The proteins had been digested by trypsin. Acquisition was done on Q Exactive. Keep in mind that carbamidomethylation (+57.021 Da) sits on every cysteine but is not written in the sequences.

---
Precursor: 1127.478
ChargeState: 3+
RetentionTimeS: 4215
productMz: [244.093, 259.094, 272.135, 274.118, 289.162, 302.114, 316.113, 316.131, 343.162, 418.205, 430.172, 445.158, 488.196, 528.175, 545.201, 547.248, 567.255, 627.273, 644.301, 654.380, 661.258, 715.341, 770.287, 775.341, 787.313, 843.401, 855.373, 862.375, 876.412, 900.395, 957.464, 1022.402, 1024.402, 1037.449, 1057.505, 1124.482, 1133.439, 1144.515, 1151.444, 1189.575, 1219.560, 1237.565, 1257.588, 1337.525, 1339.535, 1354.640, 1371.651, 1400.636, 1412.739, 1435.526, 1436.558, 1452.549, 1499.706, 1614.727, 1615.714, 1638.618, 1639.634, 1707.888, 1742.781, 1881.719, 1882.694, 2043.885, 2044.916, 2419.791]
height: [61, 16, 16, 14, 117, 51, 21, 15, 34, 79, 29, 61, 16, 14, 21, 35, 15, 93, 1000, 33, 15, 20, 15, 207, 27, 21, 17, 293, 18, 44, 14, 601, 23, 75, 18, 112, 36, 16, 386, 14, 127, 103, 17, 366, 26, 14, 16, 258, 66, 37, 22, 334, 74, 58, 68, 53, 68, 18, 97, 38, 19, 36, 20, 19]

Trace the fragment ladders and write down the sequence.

Precursor m/z = 1127.478, charge = 3+, neutral mass = 3379.412 Da.

Here is the y series, read from the C-terminus and starting from water plus a proton (19.018):
y2 289.162: +270.144 = a gap, perhaps N + R
y3 418.205: +129.043 = E
y4 547.248: +129.043 = E
y5 644.301: +97.053 = P
y6 775.341: +131.040 = M
y7 862.375: +87.034 = S
y8 1022.402: +160.027 = C(+57.02)
y9 1151.444: +129.042 = E
y10 1337.525: +186.081 = W
y11 1452.549: +115.024 = D
y12 1638.618: +186.069 = W
y14 1881.719: +243.101 = a gap, perhaps D + Q, or E + N, or G + W
From the last y ion to the whole peptide (MH+): 1498.70 = an unresolved gap

From the N-terminus, the b series, with one proton (1.007) as its origin:
b? 316.113: +315.106 = a gap, perhaps E + W
b? 445.158: +129.045 = E
b? 787.313: +342.155 = an unresolved gap
b? 900.395: +113.082 = L/I
b? 1037.449: +137.054 = H
b? 1124.482: +87.033 = S
b? 1237.565: +113.083 = L/I
b? 1400.636: +163.071 = Y
b? 1499.706: +99.070 = V
b? 1614.727: +115.021 = D
b? 1742.781: +128.054 = Q
b? 2043.885: +301.104 = a gap, perhaps D + W

Result: <315.106>E<342.155>LHSLYVDQWDWECSMPEE<270.144>, incomplete where a mass is shown. Mass does not tell L from I, so L stands for either.

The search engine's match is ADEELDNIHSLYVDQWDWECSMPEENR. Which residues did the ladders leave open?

315.106 = ADE (calculated 315.107)
342.155 = LDN (calculated 342.154)
270.144 = NR (calculated 270.144)
Peptide mass: 3379.403 Da (calculated).

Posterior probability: 0.99
Annotated peaks: y2 at 289.16 | y3 at 418.21 | y4 at 547.25 | y5 at 644.30 | y6 at 775.34 | y7 at 862.38 | y8 at 1022.40 | y9 at 1151.44 | y10 at 1337.53 | y11 at 1452.55 | y12 at 1638.62 | y14 at 1881.72 | b3 at 316.11 | b4 at 445.16 | b7 at 787.31 | b8 at 900.40 | b9 at 1037.45 | b10 at 1124.48 | b11 at 1237.57 | b12 at 1400.64 | b13 at 1499.71 | b14 at 1614.73 | b15 at 1742.78 | b17 at 2043.89 | y2-NH3 at 272.14 | y5-NH3 at 627.27 | y9-H2O at 1133.44 | y11-NH3 at 1435.53 | b7-NH3 at 770.29 | b11-H2O at 1219.56 | DQ internal at 244.09 | EE internal at 259.09 | WD-CO internal at 274.12 | WD internal at 302.11 | WE internal at 316.13 | LDN internal at 343.16 | DQW internal at 430.17 | WDW internal at 488.20 | DQWD internal at 545.20 | y12 iso1 at 1639.63